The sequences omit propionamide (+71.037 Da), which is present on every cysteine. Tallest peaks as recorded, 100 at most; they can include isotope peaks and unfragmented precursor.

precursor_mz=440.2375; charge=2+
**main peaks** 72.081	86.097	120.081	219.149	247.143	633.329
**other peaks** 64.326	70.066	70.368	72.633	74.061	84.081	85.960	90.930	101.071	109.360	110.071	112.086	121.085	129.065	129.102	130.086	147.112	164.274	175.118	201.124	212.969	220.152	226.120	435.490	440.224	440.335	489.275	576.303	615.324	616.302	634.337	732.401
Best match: FVGSSVQR (confidence 99%)
Modifications: none
Chemical formula: C38H62N12O12
Monoisotopic mass: 878.4610 Da
Bond coverage: 5 of 7
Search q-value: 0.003
Protein's organism: Bos taurus
Measured neutral mass: 878.460 Da
Residues the ladder does not order: S5-Q7
Fragment assignments:
ion	m/z
y1 +R	175.118
y4 +SVQ	489.275
y5 +S	576.303
y6 +G	633.329
y7 +V	732.401
b2 +FV	247.143
y6-H2O	615.324
y6-NH3	616.302
a2	219.149
immonium V	72.081
immonium Q	101.071
immonium R-NH3	112.086
immonium F	120.081
immonium F 13C	121.085
a2 13C	220.152
y6 13C	634.337

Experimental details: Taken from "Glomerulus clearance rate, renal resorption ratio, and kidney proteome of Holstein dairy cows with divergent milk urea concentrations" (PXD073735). Taxon: Bos taurus. Sample details: strain: German Holstein; material: kidney cortex and medulla; medium: total mixed ration, 15% crude protein. Proteins were proteolysed with trypsin. Instrument = Q Exactive HF.